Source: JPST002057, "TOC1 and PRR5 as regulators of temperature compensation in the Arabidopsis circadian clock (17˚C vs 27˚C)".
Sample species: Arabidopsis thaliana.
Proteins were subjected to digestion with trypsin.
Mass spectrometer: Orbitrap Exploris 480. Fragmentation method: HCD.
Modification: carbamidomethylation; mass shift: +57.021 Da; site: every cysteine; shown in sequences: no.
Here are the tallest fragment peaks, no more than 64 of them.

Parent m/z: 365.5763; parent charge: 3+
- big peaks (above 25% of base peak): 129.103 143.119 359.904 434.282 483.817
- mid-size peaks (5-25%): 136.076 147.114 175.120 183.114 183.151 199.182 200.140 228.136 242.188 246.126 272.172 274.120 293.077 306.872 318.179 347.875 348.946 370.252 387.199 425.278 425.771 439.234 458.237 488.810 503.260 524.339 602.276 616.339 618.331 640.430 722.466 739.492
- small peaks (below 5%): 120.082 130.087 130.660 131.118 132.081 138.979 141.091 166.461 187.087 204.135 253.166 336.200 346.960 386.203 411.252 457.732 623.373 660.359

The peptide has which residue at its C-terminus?
Arginine (R).

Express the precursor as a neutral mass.
By the relation M = (m/z − 1.00728) × 3, M is 1093.707 Da.

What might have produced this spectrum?
KVQVVLRPR (almost certain)

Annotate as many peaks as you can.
{"y1": 175.120, "internal-VQ-CO": 200.140, "internal-VQ": 228.136, "y2": 272.172, "p-NH3+++": 359.904, "y6++": 370.252, "y3-NH3": 411.252, "y7-NH3++": 425.771, "y7++": 434.282, "y8++": 483.817, "y4-NH3": 524.339, "y5": 640.430, "y6-NH3": 722.466, "y6": 739.492}